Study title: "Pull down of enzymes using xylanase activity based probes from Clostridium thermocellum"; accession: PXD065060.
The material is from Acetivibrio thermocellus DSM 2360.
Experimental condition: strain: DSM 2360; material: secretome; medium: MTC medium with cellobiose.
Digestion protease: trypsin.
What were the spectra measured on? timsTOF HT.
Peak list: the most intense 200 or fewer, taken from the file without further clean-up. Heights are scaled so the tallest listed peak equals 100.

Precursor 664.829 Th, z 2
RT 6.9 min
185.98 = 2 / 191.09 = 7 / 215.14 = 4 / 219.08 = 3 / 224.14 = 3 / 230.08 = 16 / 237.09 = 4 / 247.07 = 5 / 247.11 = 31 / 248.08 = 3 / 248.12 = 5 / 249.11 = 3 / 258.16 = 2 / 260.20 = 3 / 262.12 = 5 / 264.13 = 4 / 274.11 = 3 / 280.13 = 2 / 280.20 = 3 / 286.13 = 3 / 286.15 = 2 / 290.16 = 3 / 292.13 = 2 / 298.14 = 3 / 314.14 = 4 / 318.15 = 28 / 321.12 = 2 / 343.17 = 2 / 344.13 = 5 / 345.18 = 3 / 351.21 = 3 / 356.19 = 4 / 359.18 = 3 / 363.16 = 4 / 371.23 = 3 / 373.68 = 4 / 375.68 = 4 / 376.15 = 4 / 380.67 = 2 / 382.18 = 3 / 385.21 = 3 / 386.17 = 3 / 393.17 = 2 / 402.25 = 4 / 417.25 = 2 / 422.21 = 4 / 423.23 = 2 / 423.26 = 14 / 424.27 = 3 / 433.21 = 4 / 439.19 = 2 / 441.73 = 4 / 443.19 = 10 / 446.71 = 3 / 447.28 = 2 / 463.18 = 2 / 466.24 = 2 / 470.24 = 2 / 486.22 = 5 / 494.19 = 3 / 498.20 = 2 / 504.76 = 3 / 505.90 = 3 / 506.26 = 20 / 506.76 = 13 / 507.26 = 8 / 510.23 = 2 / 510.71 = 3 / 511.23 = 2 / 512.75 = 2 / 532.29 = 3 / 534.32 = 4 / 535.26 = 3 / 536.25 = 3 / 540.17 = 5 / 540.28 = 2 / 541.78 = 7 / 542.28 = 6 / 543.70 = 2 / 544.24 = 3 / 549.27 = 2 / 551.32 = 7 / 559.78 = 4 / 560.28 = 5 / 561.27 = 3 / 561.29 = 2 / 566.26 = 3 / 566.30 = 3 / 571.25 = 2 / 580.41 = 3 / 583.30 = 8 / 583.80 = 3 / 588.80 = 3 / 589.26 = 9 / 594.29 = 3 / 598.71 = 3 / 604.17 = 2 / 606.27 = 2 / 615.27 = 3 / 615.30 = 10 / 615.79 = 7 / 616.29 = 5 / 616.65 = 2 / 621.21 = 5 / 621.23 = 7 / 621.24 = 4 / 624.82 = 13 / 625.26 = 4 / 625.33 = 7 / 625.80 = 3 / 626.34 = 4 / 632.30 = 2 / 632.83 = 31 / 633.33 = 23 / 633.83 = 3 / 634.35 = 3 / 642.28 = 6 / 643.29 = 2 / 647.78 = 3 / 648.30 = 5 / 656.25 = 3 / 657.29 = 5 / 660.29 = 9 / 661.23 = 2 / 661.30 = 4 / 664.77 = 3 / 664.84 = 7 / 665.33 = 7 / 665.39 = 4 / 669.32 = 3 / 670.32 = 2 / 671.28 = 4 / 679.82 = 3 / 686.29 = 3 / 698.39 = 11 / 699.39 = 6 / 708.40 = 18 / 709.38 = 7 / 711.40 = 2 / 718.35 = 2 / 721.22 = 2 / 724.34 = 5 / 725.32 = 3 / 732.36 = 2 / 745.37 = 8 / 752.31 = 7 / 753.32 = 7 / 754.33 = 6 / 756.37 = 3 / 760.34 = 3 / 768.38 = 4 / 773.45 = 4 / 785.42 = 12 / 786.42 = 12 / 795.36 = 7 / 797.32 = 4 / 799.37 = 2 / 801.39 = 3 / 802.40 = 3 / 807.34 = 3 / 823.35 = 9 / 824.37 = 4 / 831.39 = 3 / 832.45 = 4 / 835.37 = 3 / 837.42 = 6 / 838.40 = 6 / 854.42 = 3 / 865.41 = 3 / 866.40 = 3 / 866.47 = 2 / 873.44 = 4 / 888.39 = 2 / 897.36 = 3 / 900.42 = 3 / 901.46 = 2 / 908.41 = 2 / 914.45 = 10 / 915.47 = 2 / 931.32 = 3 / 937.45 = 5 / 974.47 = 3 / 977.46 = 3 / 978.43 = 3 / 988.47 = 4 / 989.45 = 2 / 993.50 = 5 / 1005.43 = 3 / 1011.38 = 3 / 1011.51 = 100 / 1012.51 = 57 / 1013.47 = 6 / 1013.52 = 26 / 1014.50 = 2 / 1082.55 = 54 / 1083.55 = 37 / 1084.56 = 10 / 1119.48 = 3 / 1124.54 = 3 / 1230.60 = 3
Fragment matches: 260.20 y2 | 423.26 y3 | 551.32 y4 | 698.39 y5 | 785.42 y6 | 914.45 y7 | 1011.51 y8 | 506.26 y8²⁺ | 1082.55 y9 | 541.78 y9²⁺ | 615.30 y10²⁺ | 247.11 b2 | 318.15 b3 | 544.24 b5 | 768.38 y6-NH3 | 993.50 y8-H2O | 583.30 y10-CH4SO²⁺ | 888.39 b8-H2O | 290.16 a3 | 632.83 p-CH4SO²⁺ | 264.13 int QY-CO | 292.13 int QY | 298.14 int APE | 363.16 int SFQ | 589.26 int PESFQ | 248.12 b2 M+1 | 424.27 y3 M+1 | 506.76 y8²⁺ M+1 | 542.28 y9²⁺ M+1 | 583.80 y10-CH4SO²⁺ M+1 | 633.33 p-CH4SO²⁺ M+1 | 633.83 p-CH4SO²⁺ M+2 | 699.39 y5 M+1 | 786.42 y6 M+1 | 1012.51 y8 M+1 | 1013.52 y8 M+2 | 1083.55 y9 M+1 | 1084.56 y9 M+2
Assignment: VM[Oxidation]APESFQYLK
P(correct): 99%
Alternative assignments: none
PTMs: oxidation on M2
Monoisotopic mass: 1327.6482 Da
Bonds covered: 9 of 10
Neutral mass: 1327.643 Da
Order taken from the database: L10-K11